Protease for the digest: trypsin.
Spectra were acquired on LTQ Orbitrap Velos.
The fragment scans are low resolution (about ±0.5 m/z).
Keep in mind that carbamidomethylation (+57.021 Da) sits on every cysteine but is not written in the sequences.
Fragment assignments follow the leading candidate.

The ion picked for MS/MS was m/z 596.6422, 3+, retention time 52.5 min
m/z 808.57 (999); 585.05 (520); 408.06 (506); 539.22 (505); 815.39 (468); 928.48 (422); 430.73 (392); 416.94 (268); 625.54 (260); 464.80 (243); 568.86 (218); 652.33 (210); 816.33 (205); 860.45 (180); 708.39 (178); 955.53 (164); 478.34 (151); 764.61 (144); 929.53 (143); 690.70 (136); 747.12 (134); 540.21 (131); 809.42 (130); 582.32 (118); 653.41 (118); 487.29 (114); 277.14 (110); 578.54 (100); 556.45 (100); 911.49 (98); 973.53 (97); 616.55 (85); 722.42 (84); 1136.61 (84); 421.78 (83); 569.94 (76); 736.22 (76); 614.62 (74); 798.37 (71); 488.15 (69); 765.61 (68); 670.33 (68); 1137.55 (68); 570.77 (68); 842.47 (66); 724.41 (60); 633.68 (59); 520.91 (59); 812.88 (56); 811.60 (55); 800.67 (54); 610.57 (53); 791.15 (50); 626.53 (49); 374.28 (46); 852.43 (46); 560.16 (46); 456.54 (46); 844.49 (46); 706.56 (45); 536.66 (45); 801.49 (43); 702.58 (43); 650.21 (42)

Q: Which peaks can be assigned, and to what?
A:
374.28	b7 2+
408.06	y3
421.78	b8-H2O 2+
430.73	b8 2+
464.80	y7 2+
478.34	b9-H2O 2+
487.29	b9 2+
539.22	y4
540.21	y4 iso1
568.86	b10 2+
616.55	b11-H2O 2+
625.54	b11 2+
650.21	b6
652.33	y5
653.41	y5 iso1
708.39	y11 2+
764.61	b13 2+
798.37	y6-NH3
808.57	y13 2+
815.39	y6
816.33	y6 iso1
842.47	b8-H2O
860.45	b8
928.48	y7
929.53	y7 iso1
955.53	b9-H2O
973.53	b9
1136.61	b10
1137.55	b10 iso1

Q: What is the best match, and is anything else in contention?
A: TASIYNPIIYIMM(ox)NK
Probability correct: 90%
Other possibilities: TASIYNPIIYIM(ox)MNK, 5%
Localization is not certain.

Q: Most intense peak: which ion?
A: m/z 808.57, ion y13 2+, the last 13 residues (SIYNPIIYIMMNK), charge 2+.

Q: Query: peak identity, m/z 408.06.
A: The peak at m/z 408.06 comes from y3, that is, the last 3 residues (MNK), charge 1+.

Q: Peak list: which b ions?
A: b6, b7, b8, b9, b10, b11 and b13.

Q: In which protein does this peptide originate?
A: Rhodopsin (Rho, P51489), residues 297 to 311.